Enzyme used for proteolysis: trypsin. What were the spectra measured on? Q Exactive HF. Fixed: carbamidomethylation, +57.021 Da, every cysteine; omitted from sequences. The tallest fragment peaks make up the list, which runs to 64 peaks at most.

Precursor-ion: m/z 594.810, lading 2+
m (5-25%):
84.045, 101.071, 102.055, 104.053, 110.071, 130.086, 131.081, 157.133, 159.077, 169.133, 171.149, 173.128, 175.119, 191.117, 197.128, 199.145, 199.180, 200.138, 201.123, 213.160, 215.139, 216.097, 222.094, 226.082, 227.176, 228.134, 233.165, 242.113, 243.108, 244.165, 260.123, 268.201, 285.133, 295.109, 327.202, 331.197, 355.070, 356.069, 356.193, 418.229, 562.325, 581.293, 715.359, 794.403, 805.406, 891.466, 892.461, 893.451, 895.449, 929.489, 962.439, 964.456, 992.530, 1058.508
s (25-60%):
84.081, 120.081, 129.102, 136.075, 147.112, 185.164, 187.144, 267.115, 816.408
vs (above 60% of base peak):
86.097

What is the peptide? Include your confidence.
SATITNEDLPK
Probability: 99%

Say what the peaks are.
86.097 (imm(L/I)) | 129.102 (y1-18) | 816.408 (y7) | 147.112 (y1) | 84.081 (imm(K-17)) | 244.165 (y2) | 159.077 (b2) | 130.086 (y1-17) | 131.081 (a2) | 260.123 (b3) | 242.113 (b3-18) | 84.045 (imm(E-18)) | 102.055 (imm(E)) | 929.489 (y8) | 715.359 (y6)
Apparently also in the isolation window: MYTNVYSPSK, 2+, precursor 595.28. Ions: 295.109 (b2) | 331.197 (y3) | 418.229 (y4) | 581.293 (y5) | 794.403 (y7) | 895.449 (y8) | 1058.508 (y9)